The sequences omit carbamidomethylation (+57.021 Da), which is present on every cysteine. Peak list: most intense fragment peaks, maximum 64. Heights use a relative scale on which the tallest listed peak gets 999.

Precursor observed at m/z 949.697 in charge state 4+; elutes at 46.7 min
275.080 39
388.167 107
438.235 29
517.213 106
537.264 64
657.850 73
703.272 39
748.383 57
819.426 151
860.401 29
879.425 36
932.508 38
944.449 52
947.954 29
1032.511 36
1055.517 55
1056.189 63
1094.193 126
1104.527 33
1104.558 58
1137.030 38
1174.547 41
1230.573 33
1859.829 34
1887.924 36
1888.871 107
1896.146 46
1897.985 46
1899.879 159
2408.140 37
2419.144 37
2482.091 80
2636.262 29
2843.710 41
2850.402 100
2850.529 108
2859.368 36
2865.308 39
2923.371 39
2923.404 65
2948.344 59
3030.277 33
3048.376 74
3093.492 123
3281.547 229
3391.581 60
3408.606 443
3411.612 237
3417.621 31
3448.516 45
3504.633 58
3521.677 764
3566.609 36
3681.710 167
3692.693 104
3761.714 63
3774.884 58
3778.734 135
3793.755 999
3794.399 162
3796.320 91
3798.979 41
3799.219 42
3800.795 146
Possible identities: {"NCLEDAGLTADEVDHINMHGTSTPLGDIAESNAISK": 0.90}
PTMs: only the fixed ones
Monoisotopic mass: 3794.7363 Da
Protein's organism: Chryseobacterium nematophagum
Precursor neutral mass: 3794.759 Da
Ion assignments: b2 275.080, b3 388.167, b4 517.213, y13^2+ 657.850, b6 703.272, y7 748.383, y8 819.426, y25^3+ 879.425, y9 932.508, y31^3+ 1055.517, y11 1104.558, y34^3+ 1174.547, y23 2408.140, b23 2482.091, y25 2636.262, y28 2923.371, b29 3048.376, y30 3093.492, y33-NH3 3391.581, y33 3408.606, y34-NH3 3504.633, y34 3521.677, y35 3681.710

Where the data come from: Sampled organism(s): Chryseobacterium nematophagum. The sample was digested using trypsin. The mass spectrometer used for acquisition was timsTOF HT.